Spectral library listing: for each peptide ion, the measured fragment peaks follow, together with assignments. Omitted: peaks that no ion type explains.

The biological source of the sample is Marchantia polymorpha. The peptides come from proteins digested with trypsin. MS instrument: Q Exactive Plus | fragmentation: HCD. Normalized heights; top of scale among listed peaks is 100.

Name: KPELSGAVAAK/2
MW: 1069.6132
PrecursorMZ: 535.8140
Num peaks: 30
101.108 12 a1
129.102 100 y1-H2O
130.086 27 y1-NH3
147.113 61 y1
200.139 11 y2-H2O
209.129 8 b2-NH3
218.149 32 y2
226.154 19 b2
230.150 5 y5(2+)
289.186 18 y3
315.166 5 int(SGAV)
337.186 5 b3-H2O
340.188 8 int(PEL)
355.198 5 b3
388.252 5 y4
468.282 8 b4
471.766 41 y10(2+)
516.312 5 y6
526.808 28 precursor-H2O(2+)
527.302 39 precursor-NH3(2+)
555.279 7 int(PELSGA)
603.348 21 y7
683.371 15 b7
716.427 23 y8
782.443 21 b8
827.458 7 y9-H2O
845.468 30 y9
853.475 23 b9
924.516 20 b10
942.521 81 y10
Certainty: 99%

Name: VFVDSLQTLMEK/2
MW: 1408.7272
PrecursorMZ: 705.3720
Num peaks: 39
101.071 1 imm(Q)
120.081 60 imm(F)
129.102 3 y1-H2O
130.086 3 y1-NH3
147.112 6 y1
173.128 1 int(SL-CO)
187.107 3 int(VD-CO)
201.123 2 int(SL)
215.103 4 int(VD)
215.138 1 int(TL)
219.149 100 a2
247.143 75 b2
258.144 4 y2-H2O
261.089 2 int(ME)
276.155 5 y2
284.123 2 int(VDS-H2O)
298.138 1 int(DSL-H2O)
302.133 4 int(VDS)
316.148 2 int(DSL)
329.182 1 int(SLQ)
346.212 4 b3
362.170 5 int(FVD)
407.195 11 y3
415.219 1 int(VDSL)
444.208 1 int(DSLQ)
449.203 2 int(FVDS)
461.238 2 b4
520.279 8 y4
621.326 13 y5
731.377 2 y6-H2O
732.358 5 y6-NH3
749.384 10 y6
862.466 7 y7
949.500 16 y8
1046.510 3 y9-H2O
1064.526 37 y9
1145.584 3 y10-H2O
1163.595 38 y10
1310.660 5 y11
Certainty: 99%